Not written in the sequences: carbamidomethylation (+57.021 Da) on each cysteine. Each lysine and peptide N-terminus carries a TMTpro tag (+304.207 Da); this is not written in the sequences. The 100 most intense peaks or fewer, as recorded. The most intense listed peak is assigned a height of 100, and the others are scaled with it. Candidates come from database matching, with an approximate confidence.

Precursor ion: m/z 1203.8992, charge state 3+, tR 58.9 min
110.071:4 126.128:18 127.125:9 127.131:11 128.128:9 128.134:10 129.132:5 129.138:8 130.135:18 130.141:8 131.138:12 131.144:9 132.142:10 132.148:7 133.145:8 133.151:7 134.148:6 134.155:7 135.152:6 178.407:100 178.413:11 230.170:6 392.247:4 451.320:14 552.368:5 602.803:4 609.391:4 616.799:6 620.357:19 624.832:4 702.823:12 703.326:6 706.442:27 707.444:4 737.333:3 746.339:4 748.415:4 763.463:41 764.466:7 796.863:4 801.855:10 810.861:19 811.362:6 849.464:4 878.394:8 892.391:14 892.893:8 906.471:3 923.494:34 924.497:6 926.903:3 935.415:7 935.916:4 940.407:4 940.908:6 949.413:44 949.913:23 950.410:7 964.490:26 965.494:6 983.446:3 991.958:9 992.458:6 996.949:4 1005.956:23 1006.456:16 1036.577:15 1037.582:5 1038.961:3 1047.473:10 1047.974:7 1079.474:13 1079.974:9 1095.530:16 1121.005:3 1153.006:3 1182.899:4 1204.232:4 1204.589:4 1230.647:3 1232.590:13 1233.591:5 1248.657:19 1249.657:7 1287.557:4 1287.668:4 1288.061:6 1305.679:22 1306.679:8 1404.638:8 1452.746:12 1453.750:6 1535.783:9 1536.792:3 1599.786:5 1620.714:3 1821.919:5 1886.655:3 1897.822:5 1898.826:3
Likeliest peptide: SLDQTDMHGDSEYNIM[Oxidation]FGPDICGPGTK (0.99)
PTMs: oxidation on M16 | Explained intensity: 80% | Cleavages seen: 23 of 26 | Source protein: Calreticulin (CALR, P27797) | Species: Homo sapiens
Fragment assignments:
110.071,imm. H
126.128,reporter ion
127.125,reporter ion
127.131,reporter ion
128.128,reporter ion
128.134,reporter ion
129.132,reporter ion
129.138,reporter ion
130.135,reporter ion
130.141,reporter ion
131.138,reporter ion
131.144,reporter ion
132.142,reporter ion
132.148,reporter ion
133.145,reporter ion
133.151,reporter ion
134.148,reporter ion
134.155,reporter ion
135.152,reporter ion
392.247,b1
451.320,y1
552.368,y2
609.391,y3
616.799,b8^2+
620.357,b3
624.832,y9^2+
702.823,b10^2+
703.326,b10^2+ isotope
706.442,y4
707.444,y4 isotope
737.333,b11-H2O^2+
746.339,b11^2+
748.415,b4
763.463,y5
764.466,y5 isotope
801.855,b12-H2O^2+
810.861,b12^2+
811.362,b12^2+ isotope
849.464,b5
892.391,b13^2+
892.893,b13^2+ isotope
906.471,y6-NH3
923.494,y6
924.497,y6 isotope
940.407,b14-H2O^2+
940.908,b14-NH3^2+
949.413,b14^2+
949.913,b14^2+ isotope
950.410,b14^2+ 2nd isotope
964.490,b6
965.494,b6 isotope
996.949,b15-H2O^2+
1005.956,b15^2+
1006.456,b15^2+ isotope
1036.577,y7
1037.582,y7 isotope
1079.474,b16^2+
1079.974,b16^2+ isotope
1095.530,b7
1153.006,b17^2+
1204.589,a8
1230.647,y9-H2O
1232.590,b8
1233.591,b8 isotope
1248.657,y9
1249.657,y9 isotope
1287.557,b20^2+
1287.668,y10-H2O
1288.061,b20^2+ isotope
1305.679,y10
1306.679,y10 isotope
1404.638,b10
1452.746,y11
1453.750,y11 isotope
1535.783,y12-CH4SO
1536.792,y12-CH4SO isotope
1599.786,y12
1620.714,b12
1897.822,b14
1898.826,b14 isotope

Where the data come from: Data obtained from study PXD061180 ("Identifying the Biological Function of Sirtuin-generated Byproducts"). The sample was taken from Homo sapiens. Sample details: strain: HCT116; material: cell lysate; extract: soluble fraction after 48-58 °C heat gradient; multiplexed treatments: water control, O-acetyl-ADP-ribose, ADP-ribose, nicotinamide, NAD, AMP (1 mM each). Protease for the digest: trypsin. Instrument: Orbitrap Fusion Lumos, HCD.